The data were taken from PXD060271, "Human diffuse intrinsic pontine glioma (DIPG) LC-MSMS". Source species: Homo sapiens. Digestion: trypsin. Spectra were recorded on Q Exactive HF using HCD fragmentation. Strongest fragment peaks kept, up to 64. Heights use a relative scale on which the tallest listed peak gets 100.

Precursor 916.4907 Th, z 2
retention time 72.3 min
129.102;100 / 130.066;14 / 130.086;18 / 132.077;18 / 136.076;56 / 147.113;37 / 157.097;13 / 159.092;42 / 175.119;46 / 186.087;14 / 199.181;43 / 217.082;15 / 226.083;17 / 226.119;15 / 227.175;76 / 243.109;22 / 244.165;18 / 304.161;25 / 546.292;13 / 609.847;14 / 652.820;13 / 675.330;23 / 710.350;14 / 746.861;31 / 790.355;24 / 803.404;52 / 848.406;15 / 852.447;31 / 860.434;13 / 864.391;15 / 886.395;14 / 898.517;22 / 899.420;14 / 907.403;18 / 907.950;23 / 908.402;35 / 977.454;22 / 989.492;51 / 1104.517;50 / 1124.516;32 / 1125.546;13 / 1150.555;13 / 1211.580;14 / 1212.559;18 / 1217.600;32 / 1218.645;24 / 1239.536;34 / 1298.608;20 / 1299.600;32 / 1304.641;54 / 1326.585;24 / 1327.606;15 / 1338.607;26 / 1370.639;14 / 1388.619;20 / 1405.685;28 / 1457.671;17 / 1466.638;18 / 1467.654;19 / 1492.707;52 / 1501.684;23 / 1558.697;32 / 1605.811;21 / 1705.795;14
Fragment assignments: [(227.175, "b2"), (1304.641, "y11"), (1492.707, "y13"), (803.404, "y14^2"), (989.492, "y8"), (1104.517, "y9"), (175.119, "y1"), (199.181, "a2"), (1217.600, "y10"), (746.861, "y13^2"), (1405.685, "y12"), (304.161, "y2"), (790.355, "y6"), (675.330, "y5"), (1605.811, "y14"), (546.292, "y4"), (652.820, "y11^2")]
Matches:
- LLLSTSLDAKDELEER	99%
PTMs: none; Chemical formula: C78H134N20O30; Explained intensity: 37%; Source protein: Integrator complex subunit 3 (INTS3, Q68E01); Location: 36-51; Precursor neutral mass: 1830.967 Da